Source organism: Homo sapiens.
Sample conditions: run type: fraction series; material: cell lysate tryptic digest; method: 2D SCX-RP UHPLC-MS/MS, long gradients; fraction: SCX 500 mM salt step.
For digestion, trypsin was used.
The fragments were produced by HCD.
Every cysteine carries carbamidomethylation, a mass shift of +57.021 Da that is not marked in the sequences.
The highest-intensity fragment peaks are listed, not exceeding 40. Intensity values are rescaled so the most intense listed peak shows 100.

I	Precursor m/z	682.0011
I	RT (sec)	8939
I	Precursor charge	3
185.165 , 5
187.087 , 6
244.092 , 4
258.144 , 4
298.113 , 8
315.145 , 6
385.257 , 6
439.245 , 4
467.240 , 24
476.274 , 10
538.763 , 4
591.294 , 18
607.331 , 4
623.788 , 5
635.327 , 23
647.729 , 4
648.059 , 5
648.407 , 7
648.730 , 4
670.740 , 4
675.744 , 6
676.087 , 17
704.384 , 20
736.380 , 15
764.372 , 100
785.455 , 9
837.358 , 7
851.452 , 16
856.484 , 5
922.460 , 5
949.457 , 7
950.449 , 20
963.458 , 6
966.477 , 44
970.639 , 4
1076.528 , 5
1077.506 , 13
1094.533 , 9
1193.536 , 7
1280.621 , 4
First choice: RFYPAEWQDFLDSLQ(+0.98)K - very high
Chemical formula: C96H134N22O28
Precursor mass error: +3.8 ppm
Protein match: Nucleolar protein 16 (NOP16, Q9Y3C1)
Location: 157-172
Organism: Homo sapiens
Fragment annotation:
| m/z | ion |
|---|---|
| 244.092 | internal QD |
| 258.144 | y2-H2O |
| 315.145 | internal WQ |
| 439.245 | a3 |
| 467.240 | b3 |
| 476.274 | y4 |
| 538.763 | y9-H2O++ |
| 591.294 | y5 |
| 607.331 | a5 |
| 635.327 | b5 |
| 704.384 | y6 |
| 736.380 | a6 |
| 764.372 | b6 |
| 851.452 | y7 |
| 922.460 | a7 |
| 950.449 | b7 |
| 966.477 | y8 |
| 1076.528 | y9-H2O |
| 1077.506 | y9-NH3 |
| 1094.533 | y9 |
| 1193.536 | b9 |
| 1280.621 | y10 |